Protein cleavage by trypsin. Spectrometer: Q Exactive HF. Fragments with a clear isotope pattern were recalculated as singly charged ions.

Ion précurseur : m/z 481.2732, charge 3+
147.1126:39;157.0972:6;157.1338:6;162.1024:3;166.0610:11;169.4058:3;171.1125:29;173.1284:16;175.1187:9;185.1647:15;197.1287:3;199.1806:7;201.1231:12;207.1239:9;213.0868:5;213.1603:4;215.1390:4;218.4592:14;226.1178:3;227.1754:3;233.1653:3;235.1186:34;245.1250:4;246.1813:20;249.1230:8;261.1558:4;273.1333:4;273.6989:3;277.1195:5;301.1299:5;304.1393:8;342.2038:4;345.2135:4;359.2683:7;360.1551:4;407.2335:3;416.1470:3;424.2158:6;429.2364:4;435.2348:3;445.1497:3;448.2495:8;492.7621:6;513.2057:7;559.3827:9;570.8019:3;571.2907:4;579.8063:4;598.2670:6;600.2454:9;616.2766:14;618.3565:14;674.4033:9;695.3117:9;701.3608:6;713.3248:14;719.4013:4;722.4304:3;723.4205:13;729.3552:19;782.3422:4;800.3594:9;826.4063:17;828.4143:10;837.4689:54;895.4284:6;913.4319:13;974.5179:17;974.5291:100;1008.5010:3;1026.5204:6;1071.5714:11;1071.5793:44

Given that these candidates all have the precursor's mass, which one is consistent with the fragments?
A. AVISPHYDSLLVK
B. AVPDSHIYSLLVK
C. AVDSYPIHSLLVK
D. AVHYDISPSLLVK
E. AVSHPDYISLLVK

A: AVISPHYDSLLVK. Matches among the b and y ions: 10 for A, 7 for B, 5 for C, 5 for D and 6 for E.

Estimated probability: 99%
Fragment annotation:
974.5291,y8
837.4689,y7
1071.5793,y9
147.1126,y1
235.1186,internal PH
171.1125,b2
246.1813,y2
173.1284,internal IS-CO
185.1647,internal VI-CO
713.3248,internal PHYDSL
201.1231,internal IS
674.4033,y6
559.3827,y5
207.1239,internal PH-CO
513.2057,internal PHYD
199.1806,internal LL-CO
359.2683,y3
301.1299,internal HY
429.2364,internal DSLL
579.8063,y10++
273.1333,internal HY-CO
213.1603,internal VI
571.2907,y10-NH3++
435.2348,internal ISPH
570.8019,y10-H2O++
227.1754,internal LL